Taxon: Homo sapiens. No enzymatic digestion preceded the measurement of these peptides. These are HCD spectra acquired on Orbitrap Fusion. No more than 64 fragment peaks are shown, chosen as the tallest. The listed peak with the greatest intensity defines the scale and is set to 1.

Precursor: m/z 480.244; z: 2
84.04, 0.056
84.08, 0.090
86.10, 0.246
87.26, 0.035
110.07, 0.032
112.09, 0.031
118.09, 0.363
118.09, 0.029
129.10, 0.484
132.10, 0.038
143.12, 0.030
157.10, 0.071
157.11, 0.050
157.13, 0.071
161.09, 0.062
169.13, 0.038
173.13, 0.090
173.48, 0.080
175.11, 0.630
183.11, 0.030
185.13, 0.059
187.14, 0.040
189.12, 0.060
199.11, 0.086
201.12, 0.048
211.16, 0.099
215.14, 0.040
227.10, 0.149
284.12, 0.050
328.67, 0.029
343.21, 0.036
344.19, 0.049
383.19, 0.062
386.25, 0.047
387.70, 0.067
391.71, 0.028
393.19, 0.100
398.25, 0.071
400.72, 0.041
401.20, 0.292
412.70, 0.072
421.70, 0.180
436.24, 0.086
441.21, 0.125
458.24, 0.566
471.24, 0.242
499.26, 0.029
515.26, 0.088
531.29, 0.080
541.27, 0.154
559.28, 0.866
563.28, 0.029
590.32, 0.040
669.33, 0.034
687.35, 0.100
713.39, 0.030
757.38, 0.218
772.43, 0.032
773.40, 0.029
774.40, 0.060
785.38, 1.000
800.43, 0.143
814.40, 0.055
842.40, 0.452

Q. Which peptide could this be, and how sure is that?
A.
1. RVSDTPEGV - 0.99

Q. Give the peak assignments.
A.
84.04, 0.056 [Imm-E-H2O]
84.08, 0.090 [?]
86.10, 0.246 [?]
87.26, 0.035 [?]
110.07, 0.032 [?]
112.09, 0.031 [Imm-R-NH3]
118.09, 0.363 [y1]
118.09, 0.029 [?]
129.10, 0.484 [?]
132.10, 0.038 [?]
143.12, 0.030 [?]
157.10, 0.071 [y2-H2O]
157.11, 0.050 [?]
157.13, 0.071 [?]
161.09, 0.062 [?]
169.13, 0.038 [?]
173.13, 0.090 [?]
173.48, 0.080 [?]
175.11, 0.630 [y2]
183.11, 0.030 [?]
185.13, 0.059 [?]
187.14, 0.040 [?]
189.12, 0.060 [?]
199.11, 0.086 [TP internal]
201.12, 0.048 [?]
211.16, 0.099 [?]
215.14, 0.040 [?]
227.10, 0.149 [PE internal]
284.12, 0.050 [PEG internal]
328.67, 0.029 [b6(2+)]
343.21, 0.036 [b3]
344.19, 0.049 [?]
383.19, 0.062 [y4-H2O]
386.25, 0.047 [?]
387.70, 0.067 [?]
391.71, 0.028 [?]
393.19, 0.100 [b7(2+)]
398.25, 0.071 [?]
400.72, 0.041 [?]
401.20, 0.292 [y4]
412.70, 0.072 [b8-H2O(2+)]
421.70, 0.180 [b8(2+)]
436.24, 0.086 [?]
441.21, 0.125 [b4-NH3]
458.24, 0.566 [b4]
471.24, 0.242 [prec-H2O(2+)]
499.26, 0.029 [?]
515.26, 0.088 [?]
531.29, 0.080 [a5]
541.27, 0.154 [b5-H2O]
559.28, 0.866 [b5]
563.28, 0.029 [?]
590.32, 0.040 [?]
669.33, 0.034 [?]
687.35, 0.100 [?]
713.39, 0.030 [?]
757.38, 0.218 [a7]
772.43, 0.032 [?]
773.40, 0.029 [?]
774.40, 0.060 [?]
785.38, 1.000 [b7]
800.43, 0.143 [?]
814.40, 0.055 [a8]
842.40, 0.452 [b8]

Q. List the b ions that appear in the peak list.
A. b3, b4, b5, b6, b7 and b8.

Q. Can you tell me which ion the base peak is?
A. For m/z 785.38, the assignment is b7: the first 7 residues (RVSDTPE), charge 1+.

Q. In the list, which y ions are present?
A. y1, y2 and y4.

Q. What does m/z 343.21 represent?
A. Ion b3 is the peak at m/z 343.21: the first 3 residues (RVS), charge 1+.